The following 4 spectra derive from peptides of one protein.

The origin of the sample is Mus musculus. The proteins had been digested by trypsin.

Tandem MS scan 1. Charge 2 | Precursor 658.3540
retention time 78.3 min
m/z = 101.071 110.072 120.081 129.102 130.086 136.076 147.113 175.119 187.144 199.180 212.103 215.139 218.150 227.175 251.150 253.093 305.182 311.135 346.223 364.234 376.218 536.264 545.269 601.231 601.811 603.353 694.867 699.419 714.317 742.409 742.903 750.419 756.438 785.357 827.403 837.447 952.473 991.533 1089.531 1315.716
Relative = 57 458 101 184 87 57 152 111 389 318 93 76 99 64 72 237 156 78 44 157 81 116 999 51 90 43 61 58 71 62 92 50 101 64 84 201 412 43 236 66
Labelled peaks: 147.113 y1 | 218.150 y2 | 305.182 y3 | 376.218 y4 | 750.419 y7 | 837.447 y8 | 952.473 y9 | 1089.531 y10 | 545.269 y10 2+ | 601.811 y11 2+ | 227.175 b2 | 364.234 b3 | 827.403 b7 | 129.102 y1-H2O | 130.086 y1-NH3 | 536.264 y10-H2O 2+ | 346.223 b3-H2O | 199.180 a2 | 251.150 int. IH | 253.093 int. HD | 110.072 imm(H) | 120.081 imm(F)
ID: IIHDSFNLASAK
How sure: 99%

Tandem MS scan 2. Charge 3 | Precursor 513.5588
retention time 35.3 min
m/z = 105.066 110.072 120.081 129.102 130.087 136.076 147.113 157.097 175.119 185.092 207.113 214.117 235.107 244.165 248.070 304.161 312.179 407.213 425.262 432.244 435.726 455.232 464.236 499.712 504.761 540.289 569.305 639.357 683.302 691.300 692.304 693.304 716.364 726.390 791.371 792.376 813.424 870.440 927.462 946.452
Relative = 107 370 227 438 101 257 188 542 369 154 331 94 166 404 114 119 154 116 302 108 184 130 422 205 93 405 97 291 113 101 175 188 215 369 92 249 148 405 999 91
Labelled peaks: 147.113 y1 | 244.165 y2 | 432.244 y4 | 569.305 y5 | 716.364 y6 | 946.452 y8 | 185.092 b2 | 129.102 y1-H2O | 130.087 y1-NH3 | 157.097 a2 | 110.072 imm(H) | 120.081 imm(F)
ID: PSC(+57.02)TM(+15.99)TEFHSTPK
How sure: 98%

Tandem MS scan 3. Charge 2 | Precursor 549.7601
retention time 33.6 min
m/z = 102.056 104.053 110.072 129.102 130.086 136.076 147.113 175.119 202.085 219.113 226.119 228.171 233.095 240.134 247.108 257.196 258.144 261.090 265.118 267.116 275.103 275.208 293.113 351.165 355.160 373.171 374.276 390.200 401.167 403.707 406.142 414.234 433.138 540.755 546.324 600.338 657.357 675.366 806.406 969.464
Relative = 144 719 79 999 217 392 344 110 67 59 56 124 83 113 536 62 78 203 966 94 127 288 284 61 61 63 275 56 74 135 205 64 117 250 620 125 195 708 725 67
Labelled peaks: 147.113 y1 | 275.208 y2 | 374.276 y3 | 546.324 y5 | 675.366 y6 | 806.406 y7 | 403.707 y7 2+ | 969.464 y8 | 293.113 b2 | 129.102 y1-H2O | 130.086 y1-NH3 | 257.196 y2-H2O | 657.357 y6-H2O | 275.103 b2-H2O | 406.142 b3-H2O | 102.056 a1 | 265.118 a2 | 540.755 parent-H2O 2+ | 228.171 int. VK | 233.095 int. ME-CO | 261.090 int. ME | 401.167 int. EGDV | 433.138 int. MEGD | 104.053 imm(M) | 136.076 imm(Y)
ID: EYMEGDVKK
How sure: 99%

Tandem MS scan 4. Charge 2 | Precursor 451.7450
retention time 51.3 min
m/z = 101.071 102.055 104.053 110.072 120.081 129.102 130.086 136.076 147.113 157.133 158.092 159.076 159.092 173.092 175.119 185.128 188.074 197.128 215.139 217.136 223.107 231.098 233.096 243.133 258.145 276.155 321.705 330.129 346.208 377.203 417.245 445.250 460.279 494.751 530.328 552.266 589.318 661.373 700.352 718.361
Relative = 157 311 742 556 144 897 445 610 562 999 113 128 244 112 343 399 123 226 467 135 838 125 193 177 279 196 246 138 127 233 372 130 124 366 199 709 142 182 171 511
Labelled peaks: 147.113 y1 | 276.155 y2 | 460.279 y4 | 589.318 y5 | 718.361 y6 | 185.128 b2 | 129.102 y1-H2O | 130.086 y1-NH3 | 258.145 y2-H2O | 700.352 y6-H2O | 157.133 a2 | 330.129 int. EQ(+0.98)A | 102.055 imm(E)
ID: ALEQ(+0.98)ALEK
How sure: 99%

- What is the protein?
  Aminopeptidase N (Anpep, P97449).

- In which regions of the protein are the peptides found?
  EYMEGDVKK (197-205), PSCTMTEFHSTPK (261-273), IIHDSFNLASAK (660-671), ALEQALEK (935-942).

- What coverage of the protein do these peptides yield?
  Out of 966 residues, 42; that is 4%.